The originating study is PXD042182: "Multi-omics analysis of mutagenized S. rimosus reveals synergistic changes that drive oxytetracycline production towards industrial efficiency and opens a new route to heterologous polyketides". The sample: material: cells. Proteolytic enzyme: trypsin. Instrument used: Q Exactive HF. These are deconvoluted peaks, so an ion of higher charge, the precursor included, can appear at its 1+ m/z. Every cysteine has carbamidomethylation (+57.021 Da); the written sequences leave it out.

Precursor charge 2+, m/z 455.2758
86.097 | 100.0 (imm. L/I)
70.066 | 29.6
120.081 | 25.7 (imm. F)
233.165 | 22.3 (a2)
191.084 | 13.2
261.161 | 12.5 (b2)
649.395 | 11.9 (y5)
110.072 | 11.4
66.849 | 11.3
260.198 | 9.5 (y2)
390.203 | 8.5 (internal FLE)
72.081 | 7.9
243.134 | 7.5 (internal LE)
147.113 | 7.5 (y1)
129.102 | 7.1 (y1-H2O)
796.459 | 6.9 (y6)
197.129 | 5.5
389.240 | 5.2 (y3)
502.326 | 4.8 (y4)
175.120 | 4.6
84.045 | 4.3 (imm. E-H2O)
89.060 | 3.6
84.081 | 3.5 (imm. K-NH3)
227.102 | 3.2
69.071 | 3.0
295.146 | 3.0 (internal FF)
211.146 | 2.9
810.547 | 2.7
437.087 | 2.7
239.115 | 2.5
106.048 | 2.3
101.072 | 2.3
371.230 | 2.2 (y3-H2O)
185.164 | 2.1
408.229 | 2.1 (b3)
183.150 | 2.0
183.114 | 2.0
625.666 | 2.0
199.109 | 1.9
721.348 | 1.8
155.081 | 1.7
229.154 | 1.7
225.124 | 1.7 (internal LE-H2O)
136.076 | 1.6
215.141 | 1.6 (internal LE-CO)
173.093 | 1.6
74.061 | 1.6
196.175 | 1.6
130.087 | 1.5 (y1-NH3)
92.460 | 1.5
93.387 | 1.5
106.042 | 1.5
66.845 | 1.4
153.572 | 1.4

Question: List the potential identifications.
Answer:
1. IFFLELK, probability 0.99

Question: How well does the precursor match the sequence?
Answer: That is an error of -0.1 ppm, since the calculated m/z is 455.2758.